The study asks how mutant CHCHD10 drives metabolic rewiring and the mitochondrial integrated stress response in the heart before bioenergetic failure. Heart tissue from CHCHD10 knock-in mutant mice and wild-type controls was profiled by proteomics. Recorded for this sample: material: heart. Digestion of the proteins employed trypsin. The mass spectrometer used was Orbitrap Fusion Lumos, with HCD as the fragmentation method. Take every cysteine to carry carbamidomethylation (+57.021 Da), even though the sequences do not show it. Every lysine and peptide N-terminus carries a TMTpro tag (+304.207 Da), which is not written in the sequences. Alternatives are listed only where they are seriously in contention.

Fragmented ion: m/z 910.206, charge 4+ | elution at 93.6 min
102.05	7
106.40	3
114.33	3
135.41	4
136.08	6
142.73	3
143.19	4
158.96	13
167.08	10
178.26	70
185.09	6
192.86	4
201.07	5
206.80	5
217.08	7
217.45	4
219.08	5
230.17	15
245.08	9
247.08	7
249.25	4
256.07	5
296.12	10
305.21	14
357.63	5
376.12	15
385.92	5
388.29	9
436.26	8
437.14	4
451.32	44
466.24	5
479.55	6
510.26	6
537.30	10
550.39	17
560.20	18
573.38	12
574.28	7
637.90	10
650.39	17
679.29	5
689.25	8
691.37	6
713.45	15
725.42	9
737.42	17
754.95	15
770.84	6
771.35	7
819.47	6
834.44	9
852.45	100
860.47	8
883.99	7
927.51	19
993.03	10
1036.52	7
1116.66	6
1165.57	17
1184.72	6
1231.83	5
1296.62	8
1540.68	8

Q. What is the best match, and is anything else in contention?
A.
- MTLSDPSEMDELMSEEAYEKYVK: very likely, 90%

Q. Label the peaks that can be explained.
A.
* 451.32 = y1 +K
* 550.39 = y2 +V
* 713.45 = y3 +Y
* 573.38 = y4(2+) +K
* 637.90 = y5(2+) +E
* 754.95 = y7(2+) +AY
* 819.47 = y8(2+) +E
* 883.99 = y9(2+) +E
* 927.51 = y10(2+) +S
* 993.03 = y11(2+) +M
* 436.26 = b1 +M
* 537.30 = b2 +T
* 650.39 = b3 +L
* 737.42 = b4 +S
* 852.45 = b5 +D
* 1036.52 = b7 +PS
* 1165.57 = b8 +E
* 1296.62 = b9 +M
* 1540.68 = b11 +DE
* 834.44 = b5-18
* 167.08 = internal PS-18
* 185.09 = internal PS
* 201.07 = internal MS-18
* 217.08 = internal SE
* 219.08 = internal MS
* 245.08 = internal DE
* 247.08 = internal MD
* 376.12 = internal EMD
* 560.20 = internal PSEMD
* 689.25 = internal PSEMDE
* 725.42 = internal YEK
* 102.05 = imm. E
* 136.08 = imm. Y
* 305.21 = tag ion